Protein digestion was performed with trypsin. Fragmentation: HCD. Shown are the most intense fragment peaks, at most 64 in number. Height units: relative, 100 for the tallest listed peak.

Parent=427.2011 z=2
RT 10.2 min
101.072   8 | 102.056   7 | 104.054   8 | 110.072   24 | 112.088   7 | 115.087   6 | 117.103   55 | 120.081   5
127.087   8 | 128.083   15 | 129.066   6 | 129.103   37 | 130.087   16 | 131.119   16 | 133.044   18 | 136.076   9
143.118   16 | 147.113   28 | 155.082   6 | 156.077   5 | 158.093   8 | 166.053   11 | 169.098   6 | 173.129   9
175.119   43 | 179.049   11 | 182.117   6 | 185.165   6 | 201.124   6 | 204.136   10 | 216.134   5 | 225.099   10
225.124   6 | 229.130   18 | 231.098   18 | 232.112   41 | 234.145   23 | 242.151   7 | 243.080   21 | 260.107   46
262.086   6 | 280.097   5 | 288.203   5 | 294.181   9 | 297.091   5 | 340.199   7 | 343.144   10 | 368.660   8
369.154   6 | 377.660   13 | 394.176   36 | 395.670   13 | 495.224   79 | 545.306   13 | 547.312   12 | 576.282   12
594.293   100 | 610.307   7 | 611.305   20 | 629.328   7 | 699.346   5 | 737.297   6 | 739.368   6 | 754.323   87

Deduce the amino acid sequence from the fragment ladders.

Given a precursor m/z of 427.2011 and a charge of 2+, the neutral mass equals 852.388 Da.

y ladder (C-terminus first), start = water + proton (19.018):
y1 147.113: +128.095 = K
y2 234.145: +87.032 = S
y3 394.176: +160.031 = C(+57.02)
y4 495.224: +101.048 = T
y5 594.293: +99.069 = V
y6 754.323: +160.030 = C(+57.02)
The last y ion falls 99.07 short of MH+, which corresponds to V

Sequence matched: VC[Carbamidomethyl]VTC[Carbamidomethyl]SK (theoretical mass 852.383 Da).

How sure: very high, 99%
Annotation: 594.293: y5, 754.323: y6, 495.224: y4, 260.107: b2, 232.112: a2, 129.103: y1-H2O, 394.176: y3, 147.113: y1, 234.145: y2, 133.044: imm(C(cam)), 130.087: y1-NH3, 576.282: y5-H2O, 173.129: internal VT-CO, 368.660: y6-H2O 2+, 737.297: y6-NH3, 369.154: y6-NH3 2+, 201.124: internal VT, 262.086: internal TC[Carbamidomethyl], 216.134: y2-H2O